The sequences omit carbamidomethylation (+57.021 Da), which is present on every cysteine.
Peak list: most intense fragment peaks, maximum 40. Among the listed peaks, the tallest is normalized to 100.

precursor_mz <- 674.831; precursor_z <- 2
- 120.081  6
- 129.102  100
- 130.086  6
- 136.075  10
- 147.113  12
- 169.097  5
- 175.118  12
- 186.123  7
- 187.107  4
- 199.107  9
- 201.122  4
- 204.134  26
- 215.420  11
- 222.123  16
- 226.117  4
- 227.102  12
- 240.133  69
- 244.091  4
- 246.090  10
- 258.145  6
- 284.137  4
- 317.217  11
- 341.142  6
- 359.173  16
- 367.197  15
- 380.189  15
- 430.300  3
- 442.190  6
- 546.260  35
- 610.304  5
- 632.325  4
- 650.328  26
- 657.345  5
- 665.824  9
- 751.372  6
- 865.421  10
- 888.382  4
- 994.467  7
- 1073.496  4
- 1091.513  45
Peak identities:
- 147.113: y1
- 204.134: y2
- 367.197: y3
- 650.328: y5
- 751.372: y6
- 865.421: y7
- 994.467: y8
- 1091.513: y9
- 546.260: y9^2
- 610.304: y10^2
- 258.145: b2
- 129.102: y1-H2O
- 130.086: y1-NH3
- 186.123: y2-H2O
- 187.107: y2-NH3
- 1073.496: y9-H2O
- 240.133: b2-H2O
- 665.824: precursor-H2O^2
- 199.107: internal TP
- 227.102: internal PE
- 244.091: internal EN
- 284.137: internal PW
- 341.142: internal PEN
- 442.190: internal PENT
- 136.075: imm Y
Match: EKPENTPWYGK
Probability: 0.99
Modifications: none | Formula: C62H89N15O19 | Calculated mass: 1347.6459 Da | Intensity explained: 78% | Cleavages seen: 9 of 10 | Neutral mass: 1347.647 Da | Order taken from the database: P7-W8

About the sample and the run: Protease for the digest: trypsin. For these measurements the instrument was Q Exactive HF and fragmentation was done by HCD.